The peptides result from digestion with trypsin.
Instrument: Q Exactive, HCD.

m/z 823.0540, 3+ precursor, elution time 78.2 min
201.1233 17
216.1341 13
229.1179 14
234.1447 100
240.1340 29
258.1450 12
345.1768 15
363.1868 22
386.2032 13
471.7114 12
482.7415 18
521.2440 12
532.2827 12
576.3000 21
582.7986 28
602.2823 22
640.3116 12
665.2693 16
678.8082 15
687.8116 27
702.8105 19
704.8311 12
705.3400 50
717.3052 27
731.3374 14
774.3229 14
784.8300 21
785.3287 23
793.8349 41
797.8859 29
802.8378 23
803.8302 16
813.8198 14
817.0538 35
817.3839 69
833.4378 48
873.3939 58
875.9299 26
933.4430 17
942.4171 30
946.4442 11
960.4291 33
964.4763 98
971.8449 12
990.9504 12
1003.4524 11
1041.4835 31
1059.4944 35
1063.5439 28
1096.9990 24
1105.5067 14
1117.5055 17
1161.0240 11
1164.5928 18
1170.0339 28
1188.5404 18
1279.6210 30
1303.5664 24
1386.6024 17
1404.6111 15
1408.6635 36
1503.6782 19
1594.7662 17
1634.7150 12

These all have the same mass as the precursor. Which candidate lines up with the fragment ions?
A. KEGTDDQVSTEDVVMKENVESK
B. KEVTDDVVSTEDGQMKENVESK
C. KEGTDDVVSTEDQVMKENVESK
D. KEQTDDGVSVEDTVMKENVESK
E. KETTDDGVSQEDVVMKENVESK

D, that is, KEQTDDGVSVEDTVMKENVESK.

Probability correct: 0.99
Peak labels: y2 +SK at 234.1447 | y3 +E at 363.1868 | y5 +NV at 576.3000 | y6 +E at 705.3400 | y7 +K at 833.4378 | y8 +M at 964.4763 | y8²⁺ at 482.7415 | y9 +V at 1063.5439 | y10 +T at 1164.5928 | y10²⁺ at 582.7986 | y11 +D at 1279.6210 | y11²⁺ at 640.3116 | y12 +E at 1408.6635 | y12²⁺ at 704.8311 | y14 +SV at 1594.7662 | y14²⁺ at 797.8859 | y16²⁺ +GV at 875.9299 | y17²⁺ +D at 933.4430 | y18²⁺ +D at 990.9504 | y19²⁺ +T at 1041.4835 | y20²⁺ +Q at 1105.5067 | y21²⁺ +E at 1170.0339 | b2 +KE at 258.1450 | b3 +Q at 386.2032 | b5 +TD at 602.2823 | b6 +D at 717.3052 | b7 +G at 774.3229 | b8 +V at 873.3939 | b9 +S at 960.4291 | b10 +V at 1059.4944 | b11 +E at 1188.5404 | b12 +D at 1303.5664 | b13 +T at 1404.6111 | b13²⁺ at 702.8105 | b14 +V at 1503.6782 | b15 +M at 1634.7150 | b18²⁺ +KEN at 1003.4524 | b20²⁺ +VE at 1117.5055 | b21²⁺ +S at 1161.0240 | y2-H2O at 216.1341 | y3-H2O at 345.1768 | y20-NH3²⁺ at 1096.9990 | b2-H2O at 240.1340 | b9-H2O at 942.4171 | b9-H2O²⁺ at 471.7114 | b10-H2O²⁺ at 521.2440 | b13-H2O at 1386.6024 | p-H2O³⁺ at 817.0538 | p-NH3³⁺ at 817.3839 | int(TV) at 201.1233 | int(VE) at 229.1179